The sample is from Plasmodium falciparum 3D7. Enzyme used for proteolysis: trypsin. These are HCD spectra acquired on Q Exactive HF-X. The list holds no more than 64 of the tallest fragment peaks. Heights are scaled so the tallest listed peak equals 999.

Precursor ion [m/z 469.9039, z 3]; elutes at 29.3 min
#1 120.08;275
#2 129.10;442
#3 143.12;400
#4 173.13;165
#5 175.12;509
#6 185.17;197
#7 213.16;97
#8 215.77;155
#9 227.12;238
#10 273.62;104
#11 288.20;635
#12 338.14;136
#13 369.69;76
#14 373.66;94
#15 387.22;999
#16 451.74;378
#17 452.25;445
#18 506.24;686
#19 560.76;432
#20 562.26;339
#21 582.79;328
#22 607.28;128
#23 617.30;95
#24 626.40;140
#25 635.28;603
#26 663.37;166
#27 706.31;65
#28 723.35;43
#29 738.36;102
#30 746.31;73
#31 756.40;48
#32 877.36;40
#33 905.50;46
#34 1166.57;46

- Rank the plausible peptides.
  SRFDEAREELR (99%)

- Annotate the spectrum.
  175.12 y1; 288.20 y2; 387.22 y6++; 451.74 y7++; 582.79 y9++; 506.24 b4; 635.28 b5; 706.31 b6; 560.76 b9++; 617.30 b10++; 756.40 y6-NH3; 227.12 b2-NH3; 607.28 a5; 120.08 immonium F

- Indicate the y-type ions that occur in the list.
  y1, y2, y6, y7 and y9.

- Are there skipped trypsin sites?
  Yes, 2: after R2 and R7.